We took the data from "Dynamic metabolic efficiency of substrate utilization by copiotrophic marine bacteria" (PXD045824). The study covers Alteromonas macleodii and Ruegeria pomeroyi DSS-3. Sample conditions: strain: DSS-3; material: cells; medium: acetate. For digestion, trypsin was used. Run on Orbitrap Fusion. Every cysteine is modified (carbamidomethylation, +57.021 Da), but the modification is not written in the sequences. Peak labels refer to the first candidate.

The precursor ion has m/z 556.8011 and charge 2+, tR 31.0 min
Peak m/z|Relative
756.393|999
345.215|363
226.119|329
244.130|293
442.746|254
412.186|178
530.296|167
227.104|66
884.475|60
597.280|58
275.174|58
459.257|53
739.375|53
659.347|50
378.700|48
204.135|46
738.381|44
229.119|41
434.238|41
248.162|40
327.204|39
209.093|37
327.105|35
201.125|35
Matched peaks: 248.162 (y2 +TK), 345.215 (y3 +P), 459.257 (y4 +N), 530.296 (y5 +A), 659.347 (y6 +E), 756.393 (y7 +P), 378.700 (y7^2), 442.746 (y8^2 +K), 229.119 (b2 +ID), 327.204 (y3-H2O), 738.381 (y7-H2O), 739.375 (y7-NH3), 434.238 (y8-NH3^2), 201.125 (a2), 209.093 (int PE-H2O), 227.104 (int PE), 244.130 (int DK), 412.186 (int PEAN)
Possible sequences:
#1 IDKPEANPTK - 0.99
Modified residues: none | Formula: C48H81N13O17 | Share of listed intensity explained: 83% | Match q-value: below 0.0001 | Protein match: Translation initiation factor IF-2 (infB, Q5LWL4) | Protein positions: 444-453 | Species: Ruegeria pomeroyi | Observed mass: 1111.588 Da | Order not shown by the fragments: I1-D2, T9-K10